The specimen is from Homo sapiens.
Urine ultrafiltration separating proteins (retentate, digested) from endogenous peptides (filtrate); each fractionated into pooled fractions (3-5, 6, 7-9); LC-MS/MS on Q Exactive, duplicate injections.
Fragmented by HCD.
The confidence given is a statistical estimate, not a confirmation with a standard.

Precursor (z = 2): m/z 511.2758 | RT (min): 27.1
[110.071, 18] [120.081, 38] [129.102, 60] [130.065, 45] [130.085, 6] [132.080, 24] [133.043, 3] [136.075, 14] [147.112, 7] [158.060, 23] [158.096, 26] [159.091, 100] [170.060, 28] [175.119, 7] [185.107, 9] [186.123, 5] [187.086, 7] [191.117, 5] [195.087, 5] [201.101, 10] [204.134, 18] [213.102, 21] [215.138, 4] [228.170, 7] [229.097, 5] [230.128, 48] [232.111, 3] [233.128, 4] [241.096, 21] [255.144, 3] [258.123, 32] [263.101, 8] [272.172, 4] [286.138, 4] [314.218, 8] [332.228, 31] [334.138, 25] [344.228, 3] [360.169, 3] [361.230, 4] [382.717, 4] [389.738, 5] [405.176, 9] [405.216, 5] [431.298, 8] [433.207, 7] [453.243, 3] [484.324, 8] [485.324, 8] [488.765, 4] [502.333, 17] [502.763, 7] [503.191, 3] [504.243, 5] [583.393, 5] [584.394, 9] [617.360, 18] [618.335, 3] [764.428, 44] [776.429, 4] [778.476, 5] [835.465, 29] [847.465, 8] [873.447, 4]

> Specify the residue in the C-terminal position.
Lysine, i.e. K.

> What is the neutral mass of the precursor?
1020.537 Da, from (m/z − 1.00728) × 2.

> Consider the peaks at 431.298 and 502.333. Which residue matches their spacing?
Measured gap 71.035 versus residue mass 71.037: a match to alanine (A).

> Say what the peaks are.
- 159.091: immonium W
- 129.102: y1-H2O
- 230.128: a2
- 764.428: y7
- 120.081: immonium F
- 258.123: b2
- 332.228: y3
- 835.465: y8
- 334.138: int. AFD
- 204.134: y2
- 617.360: y6
- 502.333: y5
- 405.176: int. AFDA
- 314.218: y3-H2O
- 431.298: y4
- 263.101: int. FD
- 147.112: y1
- 228.170: int. VK
- 502.763: precursor-NH3++
- 433.207: int. FDAV
- 130.085: y1-NH3
- 186.123: y2-H2O
- 286.138: int. DAV
- 382.717: y7++

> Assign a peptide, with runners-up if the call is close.
WAFDAVKGK - secure, 99%